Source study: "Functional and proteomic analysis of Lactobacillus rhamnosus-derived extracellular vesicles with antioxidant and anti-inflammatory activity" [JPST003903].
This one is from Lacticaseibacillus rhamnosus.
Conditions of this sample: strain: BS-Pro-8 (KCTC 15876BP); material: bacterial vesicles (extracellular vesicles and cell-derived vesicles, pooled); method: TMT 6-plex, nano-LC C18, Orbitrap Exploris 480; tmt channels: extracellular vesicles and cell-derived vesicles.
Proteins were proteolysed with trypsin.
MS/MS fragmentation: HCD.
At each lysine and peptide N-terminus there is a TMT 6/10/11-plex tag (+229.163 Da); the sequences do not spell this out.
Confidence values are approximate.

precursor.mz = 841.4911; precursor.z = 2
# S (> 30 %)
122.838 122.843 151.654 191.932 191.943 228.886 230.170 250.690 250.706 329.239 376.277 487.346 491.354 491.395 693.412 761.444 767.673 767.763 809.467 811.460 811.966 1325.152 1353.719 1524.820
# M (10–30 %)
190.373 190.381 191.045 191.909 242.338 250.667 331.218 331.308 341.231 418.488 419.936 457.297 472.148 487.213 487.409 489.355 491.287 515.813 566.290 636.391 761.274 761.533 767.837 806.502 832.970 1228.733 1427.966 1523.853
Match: VQFNSAIGPYK 99%
Modified residues: only the fixed ones; Bond coverage: 6 of 10; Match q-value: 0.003; Measured neutral mass: 1680.968 Da
Peak labels: 230.170 is tag ion | 329.239 is b1 | 376.277 is y1 | 457.297 is b2 | 636.391 is y3 | 693.412 is y4 | 806.502 is y5 | 832.970 is prec-NH3^2+ | 1353.719 is y10